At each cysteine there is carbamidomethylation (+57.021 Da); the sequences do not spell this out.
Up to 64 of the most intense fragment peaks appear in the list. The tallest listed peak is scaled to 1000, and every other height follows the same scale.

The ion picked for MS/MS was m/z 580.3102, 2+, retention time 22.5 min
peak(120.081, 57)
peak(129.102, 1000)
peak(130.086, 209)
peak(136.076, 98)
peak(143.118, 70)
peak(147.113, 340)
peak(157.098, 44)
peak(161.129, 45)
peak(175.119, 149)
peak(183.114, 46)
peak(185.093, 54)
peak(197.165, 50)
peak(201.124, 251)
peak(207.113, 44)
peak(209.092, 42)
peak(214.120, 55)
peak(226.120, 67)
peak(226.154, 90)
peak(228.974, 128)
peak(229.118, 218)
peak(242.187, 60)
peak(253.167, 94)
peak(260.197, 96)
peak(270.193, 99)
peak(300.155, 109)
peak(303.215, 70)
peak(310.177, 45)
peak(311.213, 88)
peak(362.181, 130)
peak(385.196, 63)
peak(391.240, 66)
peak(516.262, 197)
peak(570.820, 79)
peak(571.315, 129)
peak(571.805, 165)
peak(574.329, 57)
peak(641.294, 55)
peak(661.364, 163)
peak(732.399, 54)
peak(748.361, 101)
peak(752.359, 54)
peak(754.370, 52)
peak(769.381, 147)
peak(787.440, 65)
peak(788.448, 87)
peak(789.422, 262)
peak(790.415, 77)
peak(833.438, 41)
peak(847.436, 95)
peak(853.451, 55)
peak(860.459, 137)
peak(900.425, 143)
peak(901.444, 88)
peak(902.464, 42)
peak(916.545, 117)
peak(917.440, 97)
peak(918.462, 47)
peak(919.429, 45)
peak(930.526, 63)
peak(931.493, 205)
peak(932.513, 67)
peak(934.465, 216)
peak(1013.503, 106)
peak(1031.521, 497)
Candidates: {"KPSVNQDMLK": "high, 99%"}
Chemical formula: C49H86N14O16S
Precursor error: -0.7 ppm
Matched intensity: 48%
Bond coverage: 7 of 9
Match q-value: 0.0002
Peak assignments:
  129.102 y1-H2O
  1031.521 y9
  147.113 y1
  934.465 y8
  130.086 y1-NH3
  516.262 y9 2+
  571.805 parent-NH3 2+
  769.381 b7
  900.425 b8
  1013.503 b9
  748.361 y6
  917.440 y8-NH3
  260.197 y2
  847.436 y7
  226.154 b2
  391.240 y3
  385.196 b7 2+
  242.187 y2-H2O
  752.359 b7-NH3

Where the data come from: Sample details: organism: Metallosphaera javensis; material: whole cells; treatment: none (host monoculture). Digestion: trypsin. Data were collected with HCD fragmentation on Orbitrap Exploris 480.